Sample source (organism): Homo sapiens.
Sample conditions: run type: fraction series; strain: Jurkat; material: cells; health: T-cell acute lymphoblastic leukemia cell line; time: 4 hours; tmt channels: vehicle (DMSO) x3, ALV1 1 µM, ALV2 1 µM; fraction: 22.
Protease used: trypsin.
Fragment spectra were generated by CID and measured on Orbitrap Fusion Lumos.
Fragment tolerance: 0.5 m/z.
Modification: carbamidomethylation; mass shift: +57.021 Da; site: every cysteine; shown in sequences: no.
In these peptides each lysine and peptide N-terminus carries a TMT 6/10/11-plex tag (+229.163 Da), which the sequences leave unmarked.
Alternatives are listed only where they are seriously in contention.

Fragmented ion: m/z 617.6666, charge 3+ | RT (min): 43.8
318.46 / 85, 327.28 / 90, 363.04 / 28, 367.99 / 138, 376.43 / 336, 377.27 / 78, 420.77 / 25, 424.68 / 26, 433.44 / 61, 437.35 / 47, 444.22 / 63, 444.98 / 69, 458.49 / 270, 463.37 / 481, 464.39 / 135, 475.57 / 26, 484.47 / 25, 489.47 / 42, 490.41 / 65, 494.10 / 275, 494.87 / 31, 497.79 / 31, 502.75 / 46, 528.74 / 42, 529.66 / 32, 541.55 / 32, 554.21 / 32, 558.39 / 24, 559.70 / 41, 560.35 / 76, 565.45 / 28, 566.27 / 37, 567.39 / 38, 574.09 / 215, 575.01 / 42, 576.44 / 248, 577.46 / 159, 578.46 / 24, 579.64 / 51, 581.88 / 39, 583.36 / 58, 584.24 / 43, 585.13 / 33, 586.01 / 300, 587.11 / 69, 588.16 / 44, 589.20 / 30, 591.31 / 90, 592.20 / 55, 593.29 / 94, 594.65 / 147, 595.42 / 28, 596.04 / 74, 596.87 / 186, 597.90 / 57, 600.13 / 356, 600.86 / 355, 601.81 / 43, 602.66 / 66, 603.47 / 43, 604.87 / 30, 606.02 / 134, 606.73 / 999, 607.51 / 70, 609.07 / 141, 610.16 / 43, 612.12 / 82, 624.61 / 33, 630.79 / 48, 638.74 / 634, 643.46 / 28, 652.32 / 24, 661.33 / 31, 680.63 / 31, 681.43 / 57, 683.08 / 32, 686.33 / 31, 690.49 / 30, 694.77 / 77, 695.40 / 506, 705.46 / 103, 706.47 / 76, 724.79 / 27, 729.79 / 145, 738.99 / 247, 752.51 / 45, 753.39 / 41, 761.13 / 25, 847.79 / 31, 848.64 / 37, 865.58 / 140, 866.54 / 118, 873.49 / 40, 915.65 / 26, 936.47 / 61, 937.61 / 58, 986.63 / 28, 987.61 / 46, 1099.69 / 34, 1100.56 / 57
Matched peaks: 327.28: b5²⁺ | 367.99: b6-H2O²⁺ | 376.43: y1 | 377.27: y1 13C | 458.49: b7²⁺ | 463.37: y2 | 464.39: y2 13C | 494.10: b8²⁺ | 558.39: y3-H2O | 574.09: b9²⁺ | 576.44: y3 | 600.13: y8²⁺ | 638.74: b10²⁺ | 705.46: y4 | 752.51: b6 | 865.58: y5 | 936.47: y6 | 986.63: b8 | 1099.69: y7
Potential peptides:
1. AGAHSVYACELSK (prob. 99%)
Elemental formula: C75[13C]8H133N19[15N]2O24S; Precursor mass error: +0.9 ppm; Share of listed intensity explained: 36%; Cleavages seen: 8 of 12; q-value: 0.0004; Protein: Protein arginine N-methyltransferase 9 (PRMT9, Q6P2P2); Location: 198-210